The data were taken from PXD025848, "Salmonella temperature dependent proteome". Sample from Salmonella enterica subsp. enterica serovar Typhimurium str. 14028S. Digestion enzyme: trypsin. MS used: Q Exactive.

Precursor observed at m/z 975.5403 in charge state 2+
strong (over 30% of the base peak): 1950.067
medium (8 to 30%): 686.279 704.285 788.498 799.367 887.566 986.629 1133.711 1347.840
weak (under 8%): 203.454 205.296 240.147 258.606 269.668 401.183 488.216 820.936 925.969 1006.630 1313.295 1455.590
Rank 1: (-17.03)-QAAFSDTIFVVGTRLLTK 0.90
Calculated mass: 1949.0622 Da; Error: +2.0 ppm; Cleavages seen: 8 of 17; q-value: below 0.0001; Order not shown by the fragments: Q1-F4, G12-K18
Fragment assignments: 401.183 is b4, 488.216 is b5, 686.279 is b7-H2O, 704.285 is b7, 788.498 is y7, 799.367 is b8-H2O, 887.566 is y8, 986.629 is y9, 1133.711 is y10, 1347.840 is y12, 1950.067 is p